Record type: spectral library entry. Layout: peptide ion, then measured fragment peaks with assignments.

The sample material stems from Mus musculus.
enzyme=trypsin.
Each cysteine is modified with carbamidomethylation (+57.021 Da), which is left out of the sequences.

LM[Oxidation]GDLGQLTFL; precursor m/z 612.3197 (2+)
101.07 5 immonium Q
103.05 4
110.07 6
120.08 100 immonium F
129.10 7
132.10 7 y1
136.08 10
159.09 3
175.12 6
180.10 12
197.13 9 b2-CH4SO
199.18 3
201.12 3
221.13 19 internal TF-CO
233.16 3
249.12 9 internal TF
261.13 5 b2
279.17 29 y2
299.17 5 internal LGQ
302.12 4
320.09 5 internal M[Oxidation]GD
365.18 3
366.17 3
433.17 11 b4
455.72 3
464.24 6
518.26 4 a5
546.26 8 b5
603.28 8 b6
618.25 3
620.31 6
667.34 6 b7-CH4SO
685.35 3
713.33 4 b7-H2O
714.32 4 b7-NH3
731.34 22 b7
780.43 3
814.39 3
844.42 3 b8
927.46 6 b9-H2O
Reliability: near certain